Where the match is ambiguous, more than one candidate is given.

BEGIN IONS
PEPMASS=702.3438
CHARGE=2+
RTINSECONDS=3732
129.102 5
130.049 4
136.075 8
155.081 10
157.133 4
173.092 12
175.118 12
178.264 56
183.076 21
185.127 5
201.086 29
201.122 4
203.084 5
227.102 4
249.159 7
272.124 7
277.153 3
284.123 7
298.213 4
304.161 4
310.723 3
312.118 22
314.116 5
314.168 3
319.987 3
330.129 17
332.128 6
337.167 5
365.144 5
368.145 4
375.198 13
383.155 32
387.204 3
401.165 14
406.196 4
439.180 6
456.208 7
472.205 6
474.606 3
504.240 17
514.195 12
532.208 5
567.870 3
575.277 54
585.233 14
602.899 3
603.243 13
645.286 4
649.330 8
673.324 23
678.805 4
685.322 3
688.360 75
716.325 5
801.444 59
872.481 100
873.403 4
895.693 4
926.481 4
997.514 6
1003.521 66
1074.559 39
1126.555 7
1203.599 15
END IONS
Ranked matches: {"EAEAMALLAEAER": 0.99}
Modifications: none
Molecular formula: C58H98N16O22S
Calculated monoisotopic mass: 1402.6762 Da
Precursor error: -2.3 ppm
Share of listed intensity explained: 75%
Protein match: NSF attachment protein alpha (NAPA, A0A0A0MX36)
Measured neutral mass: 1402.673 Da
Order not shown by the fragments: E1-A2
Fragment ions: y1 (175.118), y2 (304.161), y3 (375.198), y4 (504.240), y5 (575.277), y6 (688.360), y7 (801.444), y8 (872.481), y9 (1003.521), y10 (1074.559), y11 (1203.599), b2 (201.086), b3 (330.129), b4 (401.165), b5 (532.208), b6 (603.243), b7 (716.325), b2-18 (183.076), b3-18 (312.118), b4-18 (383.155), b5-18 (514.195), b6-18 (585.233), a2 (173.092), internal AL-28 (157.133), internal AL (185.127), internal AM (203.084), internal AEA (272.124), internal ALL (298.213), internal EAM-18 (314.116), internal LAE (314.168), internal EAM (332.128), internal AMAL (387.204)

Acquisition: Conditions of this sample: organism: Papio (baboon). The proteins were cleaved with trypsin. MS/MS on Orbitrap Fusion Lumos, fragmentation by HCD.